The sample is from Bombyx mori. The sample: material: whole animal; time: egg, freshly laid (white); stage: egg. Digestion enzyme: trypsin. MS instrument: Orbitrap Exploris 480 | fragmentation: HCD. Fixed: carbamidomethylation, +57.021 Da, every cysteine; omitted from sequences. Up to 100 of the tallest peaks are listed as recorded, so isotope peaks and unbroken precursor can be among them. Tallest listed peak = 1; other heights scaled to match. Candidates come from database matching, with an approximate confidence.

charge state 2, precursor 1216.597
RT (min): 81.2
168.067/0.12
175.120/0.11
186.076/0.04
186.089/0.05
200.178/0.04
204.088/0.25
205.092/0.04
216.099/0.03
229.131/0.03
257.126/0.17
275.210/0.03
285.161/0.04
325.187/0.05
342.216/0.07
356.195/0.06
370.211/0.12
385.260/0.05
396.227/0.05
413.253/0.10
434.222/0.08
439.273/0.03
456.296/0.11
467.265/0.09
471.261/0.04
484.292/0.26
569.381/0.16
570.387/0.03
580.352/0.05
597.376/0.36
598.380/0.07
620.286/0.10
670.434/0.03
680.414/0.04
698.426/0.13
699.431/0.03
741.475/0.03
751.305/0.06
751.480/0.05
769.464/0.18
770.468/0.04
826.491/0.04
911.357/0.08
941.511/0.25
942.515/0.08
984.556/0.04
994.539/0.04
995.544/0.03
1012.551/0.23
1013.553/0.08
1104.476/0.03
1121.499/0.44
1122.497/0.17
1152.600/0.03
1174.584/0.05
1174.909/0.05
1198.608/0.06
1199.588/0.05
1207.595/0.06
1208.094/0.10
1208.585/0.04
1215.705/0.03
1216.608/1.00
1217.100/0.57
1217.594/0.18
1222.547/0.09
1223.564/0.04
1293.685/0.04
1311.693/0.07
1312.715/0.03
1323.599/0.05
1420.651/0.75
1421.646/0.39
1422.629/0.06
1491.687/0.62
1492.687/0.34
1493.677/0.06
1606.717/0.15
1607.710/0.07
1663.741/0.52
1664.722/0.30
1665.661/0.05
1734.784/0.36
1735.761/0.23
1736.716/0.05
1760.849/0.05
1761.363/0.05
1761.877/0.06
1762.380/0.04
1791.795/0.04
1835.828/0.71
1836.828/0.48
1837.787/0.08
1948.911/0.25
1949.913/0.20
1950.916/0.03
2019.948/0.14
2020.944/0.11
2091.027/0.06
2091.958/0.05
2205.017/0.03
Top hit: KVNAAITAGDAPTTPLCMGECVR, confident
Chemical formula: C100H170N30O34S3
Bond coverage: 17 of 22
Organism: Bombyx mori
Order taken from the database: K1-V2, P15-L16, C17-M18, G19-E20, C21-V22
Peaks accounted for:
175.120  y_1+
186.089  NA internal
200.178  a_2+
257.126  NAA internal
325.187  b_3-NH3+
342.216  b_3+
356.195  VNAA internal
370.211  NAAI internal
385.260  a_4+
396.227  b_4-NH3+
413.253  b_4+
434.222  y_3+
456.296  a_5+
467.265  b_5-NH3+
484.292  b_5+
569.381  a_6+
570.387  a_6+ iso1
580.352  b_6-NH3+
597.376  b_6+
598.380  b_6+ iso1
620.286  y_5+
670.434  a_7+
680.414  b_7-H2O+
698.426  b_7+
699.431  b_7+ iso1
769.464  b_8+
770.468  b_8+ iso1
826.491  b_9+
911.357  y_7+
941.511  b_10+
942.515  b_10+ iso1
984.556  a_11+
994.539  b_11-H2O+
995.544  b_11-H2O+ iso1
1012.551  b_11+
1013.553  b_11+ iso1
1104.476  y_9-NH3+
1121.499  y_9+
1122.497  y_9+ iso1
1207.595  p-H2O++
1208.094  p-NH3++
1208.585  p-NH3++ iso1
1216.608  p++
1217.100  p++ iso1
1217.594  p++ iso2
1222.547  y_10+
1293.685  b_14-H2O+
1311.693  b_14+
1323.599  y_11+
1420.651  y_12+
1421.646  y_12+ iso1
1491.687  y_13+
1492.687  y_13+ iso1
1493.677  y_13+ iso2
1606.717  y_14+
1607.710  y_14+ iso1
1663.741  y_15+
1734.784  y_16+
1835.828  y_17+
1836.828  y_17+ iso1
1948.911  y_18+
1949.913  y_18+ iso1
1950.916  y_18+ iso2
2019.948  y_19+
2020.944  y_19+ iso1
2205.017  y_21+